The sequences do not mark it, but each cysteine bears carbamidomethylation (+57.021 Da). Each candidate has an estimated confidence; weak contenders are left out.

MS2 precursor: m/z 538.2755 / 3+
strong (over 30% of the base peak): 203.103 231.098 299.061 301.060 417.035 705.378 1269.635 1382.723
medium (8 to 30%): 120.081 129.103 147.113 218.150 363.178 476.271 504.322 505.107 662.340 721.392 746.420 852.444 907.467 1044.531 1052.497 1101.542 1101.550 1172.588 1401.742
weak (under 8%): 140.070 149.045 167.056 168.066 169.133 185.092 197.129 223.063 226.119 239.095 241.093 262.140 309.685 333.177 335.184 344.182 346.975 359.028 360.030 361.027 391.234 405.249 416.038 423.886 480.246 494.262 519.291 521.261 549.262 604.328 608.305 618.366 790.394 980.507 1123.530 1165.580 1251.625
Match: TELPAGHWLQFDAK, 99%
Modified residues: none; Elemental formula: C75H109N19O21; Calculated monoisotopic mass: 1611.8045 Da; Intensity explained: 51%; Cleavages seen: 12 of 13
Fragment annotation:
y11	1269.635
b2	231.098
y12	1382.723
a2	203.103
y10	1172.588
y2	218.150
y7	907.467
imm. F	120.081
y6	721.392
y1	147.113
y9	1101.550
y1-H2O	129.103
y8	1044.531
internal PAGH	363.178
internal PAGHWL	662.340
y5	608.305
b3	344.182
y11-H2O	1251.625
y4	480.246
b5-H2O	494.262
y11^3	423.886
internal PAG	226.119
y3	333.177

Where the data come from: Species listed for the study: Spodoptera frugiperda and Trichoplusia ni. Recorded for this sample: strain: High Five; material: cells; extract: tryptic peptides, high pH reversed-phase prefractionated; method: MaxQuant Andromeda peak list, HCD FTMS. Proteins were subjected to digestion with trypsin. Where isotope peaks gave a fragment's charge, it was converted to its singly charged m/z.